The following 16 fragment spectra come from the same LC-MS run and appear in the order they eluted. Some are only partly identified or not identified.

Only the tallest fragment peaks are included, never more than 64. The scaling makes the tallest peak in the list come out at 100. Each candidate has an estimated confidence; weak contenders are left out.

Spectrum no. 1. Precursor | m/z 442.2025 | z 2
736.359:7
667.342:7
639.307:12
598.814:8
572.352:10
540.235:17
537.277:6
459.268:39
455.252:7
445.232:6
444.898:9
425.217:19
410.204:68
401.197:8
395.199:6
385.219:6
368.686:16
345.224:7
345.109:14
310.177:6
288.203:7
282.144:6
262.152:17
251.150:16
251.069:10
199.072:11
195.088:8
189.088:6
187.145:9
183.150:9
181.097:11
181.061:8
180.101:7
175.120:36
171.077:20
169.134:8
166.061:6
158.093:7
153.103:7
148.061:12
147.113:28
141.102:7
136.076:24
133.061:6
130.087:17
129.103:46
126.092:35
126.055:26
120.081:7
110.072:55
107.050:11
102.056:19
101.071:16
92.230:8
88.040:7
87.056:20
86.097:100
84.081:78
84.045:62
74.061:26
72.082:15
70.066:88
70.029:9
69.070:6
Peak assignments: 175.12 -> y1 +R | 262.15 -> y2 +S | 425.22 -> y3 +Y | 540.24 -> y4 +D | 639.31 -> y5 +V | 736.36 -> y6 +P | 368.69 -> y6^2+ | 158.09 -> y1-NH3 | 181.10 -> b2-CH4SO | 410.20 -> precursor-CH4SO^2+ | 70.07 -> immonium P | 72.08 -> immonium V | 88.04 -> immonium D | 136.08 -> immonium Y
Rank 1: M[Oxidation]PVDYSR
Conf.: fairly high
Bond coverage: 6 of 6 | Protein match: Larval serum protein 1 alpha chain (Lsp1alpha, P11995) | Specificity: one end was not made by the enzyme

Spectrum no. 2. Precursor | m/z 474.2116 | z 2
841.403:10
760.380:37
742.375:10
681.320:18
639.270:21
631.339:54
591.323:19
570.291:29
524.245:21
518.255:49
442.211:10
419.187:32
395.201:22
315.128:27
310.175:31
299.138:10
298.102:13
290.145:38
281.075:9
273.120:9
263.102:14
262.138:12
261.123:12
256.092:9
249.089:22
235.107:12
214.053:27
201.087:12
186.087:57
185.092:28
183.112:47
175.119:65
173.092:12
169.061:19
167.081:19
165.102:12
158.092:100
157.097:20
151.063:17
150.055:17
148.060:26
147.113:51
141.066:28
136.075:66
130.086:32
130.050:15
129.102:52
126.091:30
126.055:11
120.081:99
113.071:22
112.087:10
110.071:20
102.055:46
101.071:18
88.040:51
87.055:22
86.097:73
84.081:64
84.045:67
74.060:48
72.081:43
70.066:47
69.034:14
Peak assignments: 147.11 -> y1 +K | 310.18 -> y2 +Y | 570.29 -> y4 +PY | 249.09 -> b2 +TM[Oxidation] | 129.10 -> y1-H2O | 130.09 -> y1-NH3 | 681.32 -> y5-H2O | 185.09 -> b2-CH4SO | 74.06 -> a1 | 442.21 -> precursor-CH4SO^2+ | 70.07 -> immonium P | 84.05 -> immonium E-H2O | 84.08 -> immonium K-NH3 | 102.06 -> immonium E | 136.08 -> immonium Y
Rank 1: TM[Oxidation]EPYYK
Conf.: medium

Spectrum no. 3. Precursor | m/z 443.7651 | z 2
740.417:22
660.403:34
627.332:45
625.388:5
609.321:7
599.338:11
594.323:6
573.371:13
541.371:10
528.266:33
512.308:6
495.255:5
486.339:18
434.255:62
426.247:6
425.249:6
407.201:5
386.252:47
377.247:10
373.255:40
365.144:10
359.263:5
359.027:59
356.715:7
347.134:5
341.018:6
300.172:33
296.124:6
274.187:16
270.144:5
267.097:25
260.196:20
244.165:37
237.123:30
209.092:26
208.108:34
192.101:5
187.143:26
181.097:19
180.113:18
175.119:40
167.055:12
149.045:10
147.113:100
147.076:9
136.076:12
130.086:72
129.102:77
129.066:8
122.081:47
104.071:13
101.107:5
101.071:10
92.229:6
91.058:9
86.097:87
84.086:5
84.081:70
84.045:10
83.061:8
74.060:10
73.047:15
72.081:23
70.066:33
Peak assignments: 175.12 -> y1 +R | 274.19 -> y2 +V | 373.26 -> y3 +V | 486.34 -> y4 +I | 573.37 -> y5 +S | 660.40 -> y6 +S | 208.11 -> b2-H2O | 209.09 -> b2-NH3 | 296.12 -> b3-NH3 | 495.26 -> b5-H2O | 594.32 -> b6-H2O | 101.07 -> a1 | 434.26 -> precursor-H2O^2+ | 70.07 -> immonium P | 72.08 -> immonium V | 84.05 -> immonium Q-NH3 | 86.10 -> immonium L/I
Rank 1: QPSSIVVR selected as M+1
Conf.: fairly high
Bond coverage: 6 of 7

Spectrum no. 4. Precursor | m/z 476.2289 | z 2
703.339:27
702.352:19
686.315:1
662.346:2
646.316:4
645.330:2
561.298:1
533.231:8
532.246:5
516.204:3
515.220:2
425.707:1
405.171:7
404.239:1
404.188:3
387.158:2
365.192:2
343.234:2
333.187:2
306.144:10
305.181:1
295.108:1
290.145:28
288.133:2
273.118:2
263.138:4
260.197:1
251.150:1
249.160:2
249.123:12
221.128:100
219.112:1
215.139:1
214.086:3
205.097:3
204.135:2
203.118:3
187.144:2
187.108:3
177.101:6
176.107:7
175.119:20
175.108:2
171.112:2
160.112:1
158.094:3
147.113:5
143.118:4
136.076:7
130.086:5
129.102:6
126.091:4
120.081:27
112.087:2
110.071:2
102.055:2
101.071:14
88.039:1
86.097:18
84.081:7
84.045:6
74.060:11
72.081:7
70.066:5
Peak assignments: 175.12 -> y1 +R | 290.15 -> y2 +D | 405.17 -> y3 +N[Deamidated] | 533.23 -> y4 +Q | 646.32 -> y5 +L | 703.34 -> y6 +G | 425.71 -> y7^2+ +F | 249.12 -> b2 +TF | 306.14 -> b3 +G | 158.09 -> y1-NH3 | 273.12 -> y2-NH3 | 387.16 -> y3-H2O | 515.22 -> y4-H2O | 516.20 -> y4-NH3 | 686.32 -> y6-NH3 | 288.13 -> b3-H2O | 74.06 -> a1 | 221.13 -> a2 | 143.12 -> int. GL-CO | 171.11 -> int. GL | 177.10 -> int. FG-CO | 205.10 -> int. FG | 84.05 -> immonium Q-NH3 | 86.10 -> immonium L/I | 88.04 -> immonium D | 101.07 -> immonium Q | 112.09 -> immonium R-NH3 | 120.08 -> immonium F
Rank 1: TFGLQN[Deamidated]DR
Conf.: fairly high
Competing matches: TFGLQ[Deamidated]NDR, very low
Bond coverage: 7 of 7 | Protein match: Larval serum protein 1 alpha chain (Lsp1alpha, P11995)

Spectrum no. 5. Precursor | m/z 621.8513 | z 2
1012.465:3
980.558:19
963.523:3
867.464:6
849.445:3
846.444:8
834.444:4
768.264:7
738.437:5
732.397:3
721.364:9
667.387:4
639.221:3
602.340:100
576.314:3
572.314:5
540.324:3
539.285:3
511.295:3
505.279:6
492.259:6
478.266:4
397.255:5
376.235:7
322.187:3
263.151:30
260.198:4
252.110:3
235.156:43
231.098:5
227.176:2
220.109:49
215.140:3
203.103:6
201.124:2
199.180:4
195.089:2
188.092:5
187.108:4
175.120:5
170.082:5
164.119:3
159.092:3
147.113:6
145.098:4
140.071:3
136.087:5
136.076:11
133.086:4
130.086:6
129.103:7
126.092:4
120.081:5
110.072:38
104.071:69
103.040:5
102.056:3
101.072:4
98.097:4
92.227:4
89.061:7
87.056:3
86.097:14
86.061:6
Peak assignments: 147.11 -> y1 +K | 260.20 -> y2 +I | 397.26 -> y3 +H | 511.30 -> y4 +N | 667.39 -> y6 +GV | 738.44 -> y7 +A | 867.46 -> y8 +E | 980.56 -> y9 +L | 126.09 -> b1 +[Delta:H(2)C(2)]-V | 263.15 -> b2 +H | 376.24 -> b3 +L | 505.28 -> b4 +E | 576.31 -> b5 +A | 732.40 -> b7 +GV | 846.44 -> b8 +N | 492.26 -> b9^2+ +H | 129.10 -> y1-H2O | 130.09 -> y1-NH3 | 849.45 -> y8-H2O | 963.52 -> y9-NH3 | 98.10 -> a1 | 235.16 -> a2 | 86.10 -> immonium L/I | 87.06 -> immonium N | 102.06 -> immonium E | 110.07 -> immonium H
Rank 1: [Delta:H(2)C(2)]-VHLEAGVNHIK
Conf.: medium

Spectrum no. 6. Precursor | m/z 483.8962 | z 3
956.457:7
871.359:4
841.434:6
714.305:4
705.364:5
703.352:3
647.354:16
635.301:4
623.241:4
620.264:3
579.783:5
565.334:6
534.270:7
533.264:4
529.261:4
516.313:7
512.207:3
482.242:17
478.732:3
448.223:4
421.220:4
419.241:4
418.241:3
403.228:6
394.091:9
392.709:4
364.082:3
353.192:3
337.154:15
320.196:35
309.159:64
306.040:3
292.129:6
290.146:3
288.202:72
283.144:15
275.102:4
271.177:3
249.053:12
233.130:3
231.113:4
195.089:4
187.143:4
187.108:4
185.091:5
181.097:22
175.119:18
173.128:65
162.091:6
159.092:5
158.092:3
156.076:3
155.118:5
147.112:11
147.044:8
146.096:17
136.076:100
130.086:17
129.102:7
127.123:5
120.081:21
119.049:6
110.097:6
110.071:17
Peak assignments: 175.12 -> y1 +R | 288.20 -> y2 +L | 403.23 -> y3 +D | 516.31 -> y4 +I | 647.35 -> y5 +M | 392.71 -> y6^2+ +H | 841.43 -> y7 +G | 421.22 -> y7^2+ | 956.46 -> y8 +D | 478.73 -> y8^2+ | 529.26 -> y9^2+ +T | 579.78 -> y10^2+ +T | 292.13 -> b2 +YQ | 158.09 -> y1-NH3 | 271.18 -> y2-NH3 | 635.30 -> y11-NH3^2+ | 275.10 -> b2-NH3 | 110.07 -> immonium H | 136.08 -> immonium Y
Rank 1: YQTTDGHMIDLR
Conf.: high
Bond coverage: 10 of 11 | Protein match: Larval serum protein 1 alpha chain (Lsp1alpha, P11995) | Specificity: one end was not made by the enzyme

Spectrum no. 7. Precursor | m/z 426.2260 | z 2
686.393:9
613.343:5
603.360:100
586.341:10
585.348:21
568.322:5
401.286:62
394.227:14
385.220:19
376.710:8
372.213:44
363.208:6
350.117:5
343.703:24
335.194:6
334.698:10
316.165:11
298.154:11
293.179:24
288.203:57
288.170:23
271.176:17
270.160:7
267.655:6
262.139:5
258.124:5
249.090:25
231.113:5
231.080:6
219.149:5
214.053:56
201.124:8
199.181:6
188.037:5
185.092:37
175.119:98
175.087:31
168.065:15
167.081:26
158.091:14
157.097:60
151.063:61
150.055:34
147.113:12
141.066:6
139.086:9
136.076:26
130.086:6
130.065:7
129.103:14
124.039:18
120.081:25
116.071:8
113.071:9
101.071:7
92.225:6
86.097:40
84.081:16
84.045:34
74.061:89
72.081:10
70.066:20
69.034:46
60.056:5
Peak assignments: no ion series assigned
Rank 1: no peptide assigned

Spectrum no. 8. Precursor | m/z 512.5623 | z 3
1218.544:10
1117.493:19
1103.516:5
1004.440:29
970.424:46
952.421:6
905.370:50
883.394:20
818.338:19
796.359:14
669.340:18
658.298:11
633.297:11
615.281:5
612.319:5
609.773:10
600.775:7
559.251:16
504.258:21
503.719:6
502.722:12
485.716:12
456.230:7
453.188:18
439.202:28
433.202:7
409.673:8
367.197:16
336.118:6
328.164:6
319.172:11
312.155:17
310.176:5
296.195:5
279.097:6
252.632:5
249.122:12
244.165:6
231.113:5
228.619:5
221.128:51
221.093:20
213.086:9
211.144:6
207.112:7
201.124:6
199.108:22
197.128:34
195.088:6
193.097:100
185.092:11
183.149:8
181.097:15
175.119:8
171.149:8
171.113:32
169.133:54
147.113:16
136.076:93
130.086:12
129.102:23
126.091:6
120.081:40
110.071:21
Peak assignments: 175.12 -> y1 +R | 319.17 -> y3 +GS | 456.23 -> y4 +H | 228.62 -> y4^2+ | 612.32 -> y6 +VG | 669.34 -> y7 +G | 818.34 -> y8 +C[+45.9877] | 409.67 -> y8^2+ | 905.37 -> y9 +S | 453.19 -> y9^2+ | 1004.44 -> y10 +V | 502.72 -> y10^2+ | 1103.52 -> y11 +V | 658.30 -> y13^2+ +DP | 221.09 -> b2 +GY | 336.12 -> b3 +D | 439.20 -> y4-NH3 | 193.10 -> a2 | 169.13 -> int. PV-CO | 185.09 -> int. DP-CO | 195.09 -> int. GH | 197.13 -> int. PV | 213.09 -> int. DP | 279.10 -> int. YD | 296.20 -> int. PVV | 312.16 -> int. DPV | 110.07 -> immonium H | 136.08 -> immonium Y
Rank 1: GYDPVVSC[+45.9877]GVGHGSR
Conf.: fairly high
Protein match: Larval serum protein 2 (Lsp2, Q24388)

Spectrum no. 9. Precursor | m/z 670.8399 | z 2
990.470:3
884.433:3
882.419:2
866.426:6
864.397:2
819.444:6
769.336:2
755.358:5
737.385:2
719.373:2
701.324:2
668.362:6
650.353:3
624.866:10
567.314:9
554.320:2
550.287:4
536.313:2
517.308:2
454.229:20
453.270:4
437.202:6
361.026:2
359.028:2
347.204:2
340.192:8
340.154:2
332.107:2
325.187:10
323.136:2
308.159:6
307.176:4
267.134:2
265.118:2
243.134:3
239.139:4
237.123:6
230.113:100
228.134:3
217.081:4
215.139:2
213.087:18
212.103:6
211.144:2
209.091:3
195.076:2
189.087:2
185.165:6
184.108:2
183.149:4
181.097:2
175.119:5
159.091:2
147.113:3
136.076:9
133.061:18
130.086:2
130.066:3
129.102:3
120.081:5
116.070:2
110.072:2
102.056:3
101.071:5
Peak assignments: 133.06 -> y1 +N | 230.11 -> y2 +P | 212.10 -> b2 +NP | 325.19 -> b3 +I | 454.23 -> b4 +E | 567.31 -> b5 +I | 668.36 -> b6 +T | 884.43 -> b8 +SE | 213.09 -> y2-NH3 | 195.08 -> b2-NH3 | 307.18 -> b3-H2O | 308.16 -> b3-NH3 | 437.20 -> b4-NH3 | 550.29 -> b5-NH3 | 650.35 -> b6-H2O | 737.39 -> b7-H2O | 866.43 -> b8-H2O | 184.11 -> a2 | 183.15 -> int. PI-CO | 189.09 -> int. TS | 211.14 -> int. PI | 215.14 -> int. IT | 217.08 -> int. SE | 228.13 -> int. VQ | 243.13 -> int. IE | 453.27 -> int. PIEI | 554.32 -> int. PIEIT | 101.07 -> immonium Q | 102.06 -> immonium E
Rank 1: NPIEITSEVQPN
Conf.: high
Bond coverage: 8 of 11 | Protein match: Apolipophorins (apolpp, Q9V496) | Specificity: one end was not made by the enzyme

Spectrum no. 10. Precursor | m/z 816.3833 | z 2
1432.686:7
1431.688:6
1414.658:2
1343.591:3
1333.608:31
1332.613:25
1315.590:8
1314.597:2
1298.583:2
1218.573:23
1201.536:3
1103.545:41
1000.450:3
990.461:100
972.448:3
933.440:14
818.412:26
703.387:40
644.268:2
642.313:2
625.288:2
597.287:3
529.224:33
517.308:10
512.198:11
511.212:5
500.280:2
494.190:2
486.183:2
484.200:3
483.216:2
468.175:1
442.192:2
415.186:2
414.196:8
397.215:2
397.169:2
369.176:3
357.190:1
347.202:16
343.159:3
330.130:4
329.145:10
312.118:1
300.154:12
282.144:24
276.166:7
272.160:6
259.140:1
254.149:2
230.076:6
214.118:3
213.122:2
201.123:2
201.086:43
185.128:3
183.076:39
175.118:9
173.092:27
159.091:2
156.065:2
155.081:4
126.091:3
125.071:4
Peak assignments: no ion series assigned
Rank 1: unassigned

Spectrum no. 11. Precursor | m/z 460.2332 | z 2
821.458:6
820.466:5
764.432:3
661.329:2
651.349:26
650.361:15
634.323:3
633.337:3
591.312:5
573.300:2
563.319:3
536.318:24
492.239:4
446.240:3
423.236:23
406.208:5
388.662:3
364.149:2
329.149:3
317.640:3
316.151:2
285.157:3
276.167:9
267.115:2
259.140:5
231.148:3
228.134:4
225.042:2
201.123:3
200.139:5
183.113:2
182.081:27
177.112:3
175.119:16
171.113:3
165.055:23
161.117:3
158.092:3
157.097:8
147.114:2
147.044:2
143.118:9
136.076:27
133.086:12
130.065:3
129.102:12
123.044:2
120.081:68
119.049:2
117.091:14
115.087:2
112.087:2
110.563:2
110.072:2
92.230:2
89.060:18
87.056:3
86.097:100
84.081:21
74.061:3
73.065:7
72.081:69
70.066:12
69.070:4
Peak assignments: 182.08 -> y1 +Y | 329.15 -> y2 +F | 276.17 -> b2 +KF | 492.24 -> b4 +TD | 591.31 -> b5 +V | 573.30 -> b5-H2O | 563.32 -> a5 | 316.15 -> int. TDV | 364.15 -> int. FTD | 72.08 -> immonium V | 74.06 -> immonium T | 84.08 -> immonium K-NH3 | 120.08 -> immonium F | 136.08 -> immonium Y
Rank 1: KFTDVFY
Conf.: low

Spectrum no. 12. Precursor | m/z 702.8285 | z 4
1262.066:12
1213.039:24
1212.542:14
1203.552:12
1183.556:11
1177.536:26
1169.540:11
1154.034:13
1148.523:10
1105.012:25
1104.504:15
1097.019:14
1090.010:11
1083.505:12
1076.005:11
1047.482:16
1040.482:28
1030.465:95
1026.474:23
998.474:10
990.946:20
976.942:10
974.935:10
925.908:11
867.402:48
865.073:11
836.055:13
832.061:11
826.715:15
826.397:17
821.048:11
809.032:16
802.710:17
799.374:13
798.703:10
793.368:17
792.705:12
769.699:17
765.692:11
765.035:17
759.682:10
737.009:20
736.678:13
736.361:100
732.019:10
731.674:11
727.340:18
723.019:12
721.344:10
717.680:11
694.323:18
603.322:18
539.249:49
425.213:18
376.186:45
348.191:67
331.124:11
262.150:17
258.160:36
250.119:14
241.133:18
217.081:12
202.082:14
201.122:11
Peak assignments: no ion series assigned
Rank 1: none found

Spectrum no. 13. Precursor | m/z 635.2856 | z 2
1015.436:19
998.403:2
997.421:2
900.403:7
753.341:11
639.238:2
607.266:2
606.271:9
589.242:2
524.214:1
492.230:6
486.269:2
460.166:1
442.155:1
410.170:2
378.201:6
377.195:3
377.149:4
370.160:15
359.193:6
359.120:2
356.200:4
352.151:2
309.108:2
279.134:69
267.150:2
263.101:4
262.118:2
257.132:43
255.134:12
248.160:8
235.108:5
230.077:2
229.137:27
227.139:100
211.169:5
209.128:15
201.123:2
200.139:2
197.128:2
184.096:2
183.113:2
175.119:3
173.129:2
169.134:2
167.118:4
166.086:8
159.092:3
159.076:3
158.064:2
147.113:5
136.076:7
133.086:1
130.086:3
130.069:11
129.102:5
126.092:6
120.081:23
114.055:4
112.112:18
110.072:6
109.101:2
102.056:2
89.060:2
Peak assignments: 147.11 -> y1 +K | 248.16 -> y2 +T | 492.23 -> y4 +DE | 606.27 -> y5 +N | 753.34 -> y6 +F | 900.40 -> y7 +F | 1015.44 -> y8 +D | 255.13 -> b2 +[Delta:H(2)C(2)]-DI | 370.16 -> b3 +D | 129.10 -> y1-H2O | 130.09 -> y1-NH3 | 359.19 -> y3-H2O | 589.24 -> y5-NH3 | 997.42 -> y8-H2O | 998.40 -> y8-NH3 | 352.15 -> b3-H2O | 114.06 -> a1 | 227.14 -> a2 | 230.08 -> int. ND | 235.11 -> int. DF-CO | 262.12 -> int. FN | 263.10 -> int. DF | 359.12 -> int. NDE | 410.17 -> int. DFF | 460.17 -> int. NDET | 524.21 -> int. DFFN | 102.06 -> immonium E | 120.08 -> immonium F
Rank 1: [Delta:H(2)C(2)]-DIDFFNDETK
Conf.: medium

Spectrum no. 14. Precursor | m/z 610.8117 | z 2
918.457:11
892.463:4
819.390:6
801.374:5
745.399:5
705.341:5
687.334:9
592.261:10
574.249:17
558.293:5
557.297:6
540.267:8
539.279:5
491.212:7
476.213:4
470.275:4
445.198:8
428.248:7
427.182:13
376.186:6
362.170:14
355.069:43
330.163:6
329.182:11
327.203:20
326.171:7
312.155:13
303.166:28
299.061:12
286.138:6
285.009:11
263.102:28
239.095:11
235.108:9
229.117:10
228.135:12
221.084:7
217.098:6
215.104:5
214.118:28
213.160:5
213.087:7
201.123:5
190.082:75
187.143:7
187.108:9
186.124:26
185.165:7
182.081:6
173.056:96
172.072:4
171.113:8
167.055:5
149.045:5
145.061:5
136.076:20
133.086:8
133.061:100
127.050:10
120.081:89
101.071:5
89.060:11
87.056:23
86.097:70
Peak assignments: 133.06 -> y1 +N | 190.08 -> y2 +G | 303.17 -> y3 +L | 263.10 -> b2 +FD | 362.17 -> b3 +V | 491.21 -> b4 +E | 592.26 -> b5 +T | 705.34 -> b6 +I | 819.39 -> b7 +N | 918.46 -> b8 +V | 172.07 -> y2-H2O | 173.06 -> y2-NH3 | 286.14 -> y3-NH3 | 574.25 -> b5-H2O | 687.33 -> b6-H2O | 801.37 -> b7-H2O | 235.11 -> a2 | 171.11 -> int. LG | 185.17 -> int. VL-CO | 186.12 -> int. NV-CO | 187.11 -> int. DV-CO | 201.12 -> int. VE-CO | 213.16 -> int. VL | 214.12 -> int. NV | 215.10 -> int. DV | 228.14 -> int. IN | 229.12 -> int. VE | 327.20 -> int. INV | 329.18 -> int. TIN | 428.25 -> int. TINV | 86.10 -> immonium L/I | 87.06 -> immonium N | 120.08 -> immonium F
Rank 1: FDVETINVLGN
Conf.: high
Bond coverage: 9 of 10 | Protein match: Larval serum protein 2 (Lsp2, Q24388) | Specificity: one end was not made by the enzyme

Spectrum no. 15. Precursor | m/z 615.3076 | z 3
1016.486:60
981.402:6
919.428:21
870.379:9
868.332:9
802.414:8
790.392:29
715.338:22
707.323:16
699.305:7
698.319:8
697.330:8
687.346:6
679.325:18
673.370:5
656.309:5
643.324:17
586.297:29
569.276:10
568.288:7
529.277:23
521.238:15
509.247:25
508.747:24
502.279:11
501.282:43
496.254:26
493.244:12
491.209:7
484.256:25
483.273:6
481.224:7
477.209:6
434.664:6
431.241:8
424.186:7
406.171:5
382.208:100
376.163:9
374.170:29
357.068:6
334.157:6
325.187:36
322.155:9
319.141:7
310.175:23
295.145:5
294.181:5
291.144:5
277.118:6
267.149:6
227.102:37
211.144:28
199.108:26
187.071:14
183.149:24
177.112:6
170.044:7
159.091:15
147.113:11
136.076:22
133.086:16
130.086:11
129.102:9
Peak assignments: 147.11 -> y1 +K | 310.18 -> y2 +Y | 496.25 -> y3 +W | 643.32 -> y4 +F | 790.39 -> y5 +F | 919.43 -> y6 +E | 1016.49 -> y7 +P | 508.75 -> y7^2+ | 211.14 -> b2 +[Delta:H(2)C(2)]-LA | 325.19 -> b3 +N | 382.21 -> b4 +G | 529.28 -> b5 +F | 586.30 -> b6 +G | 715.34 -> b7 +E | 129.10 -> y1-H2O | 130.09 -> y1-NH3 | 568.29 -> b6-H2O | 569.28 -> b6-NH3 | 697.33 -> b7-H2O | 698.32 -> b7-NH3 | 183.15 -> a2 | 501.28 -> a5 | 687.35 -> a7 | 187.07 -> int. GE | 199.11 -> int. PE-CO | 227.10 -> int. PE | 267.15 -> int. FF-CO | 277.12 -> int. EF | 295.15 -> int. FF | 319.14 -> int. NGF | 334.16 -> int. FW | 374.17 -> int. PEF | 376.16 -> int. NGFG | 424.19 -> int. EFF | 481.22 -> int. FFW | 521.24 -> int. PEFF | 870.38 -> int. PEFFWY | 136.08 -> immonium Y | 159.09 -> immonium W | 509.25 -> y7^2+ 13C
Rank 1: [Delta:H(2)C(2)]-LANGFGEIPEFFWYK
Conf.: fairly high
Bond coverage: 13 of 14 | Protein match: Larval serum protein 1 gamma chain (Lsp1gamma, P11997)

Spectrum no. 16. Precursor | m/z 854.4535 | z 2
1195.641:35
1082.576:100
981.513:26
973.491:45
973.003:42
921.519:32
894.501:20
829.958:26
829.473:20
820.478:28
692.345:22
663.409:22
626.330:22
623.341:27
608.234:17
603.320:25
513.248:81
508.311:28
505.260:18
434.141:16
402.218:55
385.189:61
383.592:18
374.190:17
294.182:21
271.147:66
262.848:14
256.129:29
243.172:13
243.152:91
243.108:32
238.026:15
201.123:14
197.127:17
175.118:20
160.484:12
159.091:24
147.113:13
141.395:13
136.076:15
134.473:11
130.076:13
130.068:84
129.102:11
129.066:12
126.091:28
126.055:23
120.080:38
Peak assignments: 147.11 -> y1 +K | 294.18 -> y2 +F | 508.31 -> y4 +TL | 623.34 -> y5 +D | 894.50 -> y8 +SLA | 981.51 -> y9 +S | 1082.58 -> y10 +T | 1195.64 -> y11 +I | 271.15 -> b2 +[Delta:H(2)C(2)]-ML | 385.19 -> b3 +N | 513.25 -> b4 +Q | 626.33 -> b5 +I | 129.10 -> y1-H2O | 130.07 -> a1 | 243.15 -> a2 | 201.12 -> int. SL | 243.11 -> int. NQ | 120.08 -> immonium F
Rank 1: [Delta:H(2)C(2)]-MLNQITSSLADTLFK
Conf.: fairly high
Bond coverage: 10 of 14

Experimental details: This one is from Drosophila melanogaster. Recorded for this sample: material: larval hemolymph; genotype: fat body Mgat2-V5-TurboID (Golgi-targeted); treatment: wing disc ablation. Digestion: trypsin. Mass spectrometer Q Exactive, fragmentation HCD.